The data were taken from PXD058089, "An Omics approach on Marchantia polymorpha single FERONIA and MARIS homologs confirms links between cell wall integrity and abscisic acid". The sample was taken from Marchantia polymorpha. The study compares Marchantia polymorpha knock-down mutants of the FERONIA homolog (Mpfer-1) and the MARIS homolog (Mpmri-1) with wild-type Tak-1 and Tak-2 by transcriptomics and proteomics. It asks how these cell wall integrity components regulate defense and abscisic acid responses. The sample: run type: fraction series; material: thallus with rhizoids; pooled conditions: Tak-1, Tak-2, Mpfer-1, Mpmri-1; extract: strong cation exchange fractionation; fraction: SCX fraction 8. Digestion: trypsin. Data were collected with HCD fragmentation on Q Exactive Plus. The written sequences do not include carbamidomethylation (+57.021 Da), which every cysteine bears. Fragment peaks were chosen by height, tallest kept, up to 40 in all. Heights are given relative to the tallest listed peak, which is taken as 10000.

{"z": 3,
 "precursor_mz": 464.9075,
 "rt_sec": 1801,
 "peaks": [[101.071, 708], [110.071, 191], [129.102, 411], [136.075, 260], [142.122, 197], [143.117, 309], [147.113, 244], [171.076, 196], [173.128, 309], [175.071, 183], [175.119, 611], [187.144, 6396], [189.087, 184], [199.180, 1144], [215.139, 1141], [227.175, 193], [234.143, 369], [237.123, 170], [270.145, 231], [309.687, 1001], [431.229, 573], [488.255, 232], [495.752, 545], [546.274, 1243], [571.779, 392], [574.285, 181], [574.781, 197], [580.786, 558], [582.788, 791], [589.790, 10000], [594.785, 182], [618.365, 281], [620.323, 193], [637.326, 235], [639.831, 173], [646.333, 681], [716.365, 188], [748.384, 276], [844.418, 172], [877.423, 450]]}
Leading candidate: TLSTEQDLSSRR (99%)
Modified residues: none | Molecular formula: C55H97N19O23 | Error: +0.1 ppm | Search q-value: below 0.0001 | Precursor neutral mass: 1391.701 Da | Stretches of unproven order: Q6-D7, L8-R11
Fragment assignments:
- 589.790: y10++
- 187.144: a2
- 546.274: y9++
- 215.139: b2
- 309.687: y5++
- 101.071: Imm-Q
- 646.333: y11++
- 175.119: y1
- 431.229: y7++
- 580.786: y10-H2O++
- 495.752: y8++
- 618.365: y5
- 637.326: y11-H2O++
- 488.255: y4-NH3
- 171.076: internal ST-H2O
- 716.365: y6-NH3
- 189.087: internal ST
- 175.071: internal SS
- 844.418: y7-NH3